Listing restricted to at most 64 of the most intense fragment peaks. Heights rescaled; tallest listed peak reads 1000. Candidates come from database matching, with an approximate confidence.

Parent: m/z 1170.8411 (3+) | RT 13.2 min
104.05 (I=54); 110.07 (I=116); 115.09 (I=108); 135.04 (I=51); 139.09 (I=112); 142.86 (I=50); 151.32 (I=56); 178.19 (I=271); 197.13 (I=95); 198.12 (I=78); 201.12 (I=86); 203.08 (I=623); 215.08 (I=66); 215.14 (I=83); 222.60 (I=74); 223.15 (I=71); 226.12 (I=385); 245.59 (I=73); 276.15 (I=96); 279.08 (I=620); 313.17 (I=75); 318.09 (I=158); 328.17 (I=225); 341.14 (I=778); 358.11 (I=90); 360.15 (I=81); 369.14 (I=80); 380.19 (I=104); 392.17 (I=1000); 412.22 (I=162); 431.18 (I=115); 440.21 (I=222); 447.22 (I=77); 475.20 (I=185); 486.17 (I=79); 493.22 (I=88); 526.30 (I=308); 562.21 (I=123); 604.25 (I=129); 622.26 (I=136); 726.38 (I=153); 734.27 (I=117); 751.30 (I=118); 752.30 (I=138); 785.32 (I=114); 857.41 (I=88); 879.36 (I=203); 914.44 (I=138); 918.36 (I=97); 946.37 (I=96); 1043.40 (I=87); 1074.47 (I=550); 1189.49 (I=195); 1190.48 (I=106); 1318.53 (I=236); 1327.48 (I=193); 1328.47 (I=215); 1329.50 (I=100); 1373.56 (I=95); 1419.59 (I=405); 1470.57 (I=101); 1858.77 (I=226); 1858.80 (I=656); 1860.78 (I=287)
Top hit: M(ox)MITEEQMDSDIVIPQDVTEDC(cam)GMAEHLEK
Match probability: 0.75
Not ruled out: MM(ox)ITEEQMDSDIVIPQDVTEDC(cam)GMAEHLEK [0.25]
These differ only in where the modification sits.
Fragment assignments for the first candidate: imm M 104.05, imm H 110.07, IT-18 internal 197.13, PQ-28 internal 198.12, VT internal 201.12, MA internal 203.08, b2-64 215.08, IT internal 215.14, PQ internal 226.12, y2 276.15, b2 279.08, DSD internal 318.09, y5^2+ 328.17, PQD internal 341.14, EHL internal 380.19, b3 392.17, PQDV internal 440.21, b4-18 475.20, b4 493.22, y4 526.30, b5-18 604.25, b5 622.26, y6 726.38, b6 751.30, y7 857.41, b7 879.36, y8 914.44, y9 1074.47, y10 1189.49, y11 1318.53, b11 1327.48, b11 M+1 1328.47, y12 1419.59, y16 1858.80, b16-17 1860.78

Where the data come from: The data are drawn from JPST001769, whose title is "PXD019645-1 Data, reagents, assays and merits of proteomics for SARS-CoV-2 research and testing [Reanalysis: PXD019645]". The enzyme used for digestion was trypsin. These spectra were measured on Orbitrap Fusion Lumos.